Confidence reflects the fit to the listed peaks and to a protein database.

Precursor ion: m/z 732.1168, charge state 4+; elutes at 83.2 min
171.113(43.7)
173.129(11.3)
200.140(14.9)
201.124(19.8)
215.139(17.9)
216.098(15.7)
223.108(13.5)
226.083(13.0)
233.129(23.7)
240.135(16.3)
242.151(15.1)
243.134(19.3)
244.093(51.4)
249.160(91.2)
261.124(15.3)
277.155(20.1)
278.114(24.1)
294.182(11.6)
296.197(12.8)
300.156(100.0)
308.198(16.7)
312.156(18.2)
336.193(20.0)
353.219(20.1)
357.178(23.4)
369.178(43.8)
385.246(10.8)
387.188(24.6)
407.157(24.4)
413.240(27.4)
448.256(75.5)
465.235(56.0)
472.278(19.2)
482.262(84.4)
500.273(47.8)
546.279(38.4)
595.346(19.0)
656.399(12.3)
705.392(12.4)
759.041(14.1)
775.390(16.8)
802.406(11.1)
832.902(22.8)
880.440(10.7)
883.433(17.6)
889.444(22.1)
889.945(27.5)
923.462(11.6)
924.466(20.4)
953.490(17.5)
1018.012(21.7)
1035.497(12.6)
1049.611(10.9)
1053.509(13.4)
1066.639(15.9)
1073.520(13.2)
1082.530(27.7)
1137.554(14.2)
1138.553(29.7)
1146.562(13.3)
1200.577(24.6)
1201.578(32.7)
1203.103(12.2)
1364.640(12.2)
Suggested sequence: IYNELQEEKIDVMLDDRDEKPGFK at M+1 [0.90]
Mods: none | Formula: C128H202N32O44S | Monoisotopic mass: 2923.4273 Da | Backbone bonds with an ion: 13 of 23
Peak annotations: {"y2": 294.18, "y4": 448.26, "y6": 705.39, "y9(2+)": 546.28, "y13(2+)": 775.39, "y14(2+)": 832.90, "y15(2+)": 889.44, "y16(2+)": 953.49, "y17(2+)": 1018.01, "y18(2+)": 1082.53, "y19(2+)": 1146.56, "y20(2+)": 1203.10, "y20(3+)": 802.41, "y22(3+)": 883.43, "b2": 277.16, "y15-H2O(2+)": 880.44, "y19-H2O(2+)": 1137.55, "a2": 249.16, "int(NEL)": 357.18, "int(EEK-H2O)": 369.18, "int(EEK)": 387.19, "int(YNE)": 407.16, "int(EEKI)": 500.27, "y15(2+) 13C": 889.95}

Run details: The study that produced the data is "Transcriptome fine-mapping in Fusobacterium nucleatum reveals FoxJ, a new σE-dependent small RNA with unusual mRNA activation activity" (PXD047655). Organism: Fusobacterium nucleatum subsp. nucleatum ATCC 23726. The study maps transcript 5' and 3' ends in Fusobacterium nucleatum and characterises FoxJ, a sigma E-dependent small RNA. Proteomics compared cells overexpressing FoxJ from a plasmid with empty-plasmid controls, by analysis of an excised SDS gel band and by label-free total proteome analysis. The sample: strain: ATCC 23726; material: cells; genome: NZ_CP028109.1. Proteins were subjected to digestion with trypsin. Acquisition: HCD on Orbitrap Fusion.